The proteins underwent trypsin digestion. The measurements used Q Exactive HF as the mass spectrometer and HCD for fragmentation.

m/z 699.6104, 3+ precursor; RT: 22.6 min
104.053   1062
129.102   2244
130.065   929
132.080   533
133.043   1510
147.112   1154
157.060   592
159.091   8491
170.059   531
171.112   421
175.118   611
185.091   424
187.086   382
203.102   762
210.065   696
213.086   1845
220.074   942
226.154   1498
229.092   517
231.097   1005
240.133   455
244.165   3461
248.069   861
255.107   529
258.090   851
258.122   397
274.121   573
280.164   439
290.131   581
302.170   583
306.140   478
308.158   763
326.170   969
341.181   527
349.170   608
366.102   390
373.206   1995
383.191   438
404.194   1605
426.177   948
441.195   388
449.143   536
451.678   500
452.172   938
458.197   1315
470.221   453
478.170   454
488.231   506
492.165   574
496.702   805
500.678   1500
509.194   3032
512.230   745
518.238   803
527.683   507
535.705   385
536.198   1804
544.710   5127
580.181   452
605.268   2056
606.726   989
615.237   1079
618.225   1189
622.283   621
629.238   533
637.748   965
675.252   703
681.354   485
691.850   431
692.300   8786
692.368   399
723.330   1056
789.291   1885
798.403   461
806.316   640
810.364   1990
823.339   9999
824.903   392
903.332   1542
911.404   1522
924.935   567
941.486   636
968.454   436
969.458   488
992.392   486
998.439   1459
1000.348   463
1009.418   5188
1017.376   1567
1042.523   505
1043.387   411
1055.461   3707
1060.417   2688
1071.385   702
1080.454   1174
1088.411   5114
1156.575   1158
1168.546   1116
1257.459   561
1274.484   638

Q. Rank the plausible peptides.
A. DRGEC[Carbamidomethyl]GNNNAWMSSNC[Carbamidomethyl]PK (probable)

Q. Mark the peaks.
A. imm M 104.05, y1-H2O+ 129.10, imm C(cam) 133.04, y1+ 147.11, imm W 159.09, y2-H2O+ 226.15, int(NN) 229.09, y2+ 244.17, b2-NH3+ 255.11, int(C[Carbamidomethyl]P) 258.09, int(AW) 258.12, y3+ 404.19, int(SSNC[Carbamidomethyl]) 449.14, b8++ 452.17, b4+ 458.20, y8-NH3++ 496.70, b9-NH3++ 500.68, b9++ 509.19, y4+ 518.24, b10-H2O++ 535.71, b10-NH3++ 536.20, b10++ 544.71, y5+ 605.27, b5+ 618.23, b11-NH3++ 629.24, b11++ 637.75, b6+ 675.25, y6+ 692.30, b7+ 789.29, y7-NH3+ 806.32, y7+ 823.34, b8+ 903.33, y8-NH3+ 992.39, b9-NH3+ 1000.35, y8+ 1009.42, b9+ 1017.38, a10+ 1060.42, b10-NH3+ 1071.39, y9+ 1080.45, b10+ 1088.41, b11-NH3+ 1257.46, b11+ 1274.48

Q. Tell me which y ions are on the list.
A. y1, y2, y3, y4, y5, y6, y7, y8 and y9.

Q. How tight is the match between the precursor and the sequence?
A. Computed m/z 699.6159, giving -7.8 ppm error.

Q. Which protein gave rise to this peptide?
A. Metalloendopeptidase (LOC116290089, A0A6P8HBG8, Actinia tenebrosa), residues 322 to 339.